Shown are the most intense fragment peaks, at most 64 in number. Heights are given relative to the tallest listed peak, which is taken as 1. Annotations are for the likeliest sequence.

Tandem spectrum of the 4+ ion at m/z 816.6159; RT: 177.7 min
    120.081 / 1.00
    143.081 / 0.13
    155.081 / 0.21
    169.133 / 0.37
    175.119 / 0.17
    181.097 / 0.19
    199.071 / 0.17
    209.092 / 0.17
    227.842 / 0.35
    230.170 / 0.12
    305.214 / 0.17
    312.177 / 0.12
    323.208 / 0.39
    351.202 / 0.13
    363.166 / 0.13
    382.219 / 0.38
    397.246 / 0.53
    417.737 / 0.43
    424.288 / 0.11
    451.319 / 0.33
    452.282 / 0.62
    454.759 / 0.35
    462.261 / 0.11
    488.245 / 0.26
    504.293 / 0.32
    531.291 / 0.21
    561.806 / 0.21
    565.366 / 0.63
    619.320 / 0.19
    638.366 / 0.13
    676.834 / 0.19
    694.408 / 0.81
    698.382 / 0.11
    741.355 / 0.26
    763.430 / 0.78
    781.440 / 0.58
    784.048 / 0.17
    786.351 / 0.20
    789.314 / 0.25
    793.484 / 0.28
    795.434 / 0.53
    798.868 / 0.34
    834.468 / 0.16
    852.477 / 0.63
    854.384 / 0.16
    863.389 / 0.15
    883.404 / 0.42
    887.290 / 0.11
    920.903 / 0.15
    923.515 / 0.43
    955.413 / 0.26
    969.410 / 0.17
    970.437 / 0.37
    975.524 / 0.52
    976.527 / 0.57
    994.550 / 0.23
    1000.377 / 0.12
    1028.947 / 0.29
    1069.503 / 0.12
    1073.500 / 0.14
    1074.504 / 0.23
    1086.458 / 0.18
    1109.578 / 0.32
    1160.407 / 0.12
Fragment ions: immonium F = 120.08, int AA = 143.08, tag ion = 305.21, y(4)++ = 397.25, a(1)+ = 424.29, y(1)+ = 451.32, b(1)+ = 452.28, y(5)++ = 454.76, y(6)++ = 504.29, y(7)++ = 561.81, b(2)+ = 565.37, y(8)++ = 619.32, y(9)++ = 676.83, b(3)+ = 694.41, y(10)++ = 741.36, b(4)-H2O+ = 763.43, b(4)+ = 781.44, y(4)+ = 793.48, y(11)++ = 798.87, b(5)-H2O+ = 834.47, b(5)+ = 852.48, y(12)-H2O++ = 854.38, y(12)++ = 863.39, y(13)++ = 920.90, b(6)+ = 923.52, y(14)-H3PO4++ = 955.41, b(7)+ = 994.55, y(15)-H3PO4++ = 1028.95, y(16)-H3PO4++ = 1086.46, b(8)+ = 1109.58
Candidate peptides:
1. (tmtpro)-FLESAAADFS(ph)DEDEDDDVDGREK(tmtpro) (99%)
Monoisotopic mass: 3262.4324 Da | Precursor error: +0.6 ppm | Share of listed intensity explained: 57% | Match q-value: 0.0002 | Protein: Striatin (STRN, O43815) | Residues: 236-258 | Species: Homo sapiens | Neutral mass: 3262.434 Da | Residues the ladder does not order: F9-S10, G20-E22

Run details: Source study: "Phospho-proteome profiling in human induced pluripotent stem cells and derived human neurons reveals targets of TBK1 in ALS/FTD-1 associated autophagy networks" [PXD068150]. Organism: Homo sapiens. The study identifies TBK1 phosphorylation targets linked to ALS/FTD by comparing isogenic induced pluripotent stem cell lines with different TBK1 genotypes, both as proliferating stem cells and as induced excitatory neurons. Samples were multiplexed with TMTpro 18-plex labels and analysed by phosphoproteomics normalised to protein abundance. Recorded for this sample: method: TMTpro 18-plex, Orbitrap HCD MS2. Protease: trypsin. Dissociation method: HCD.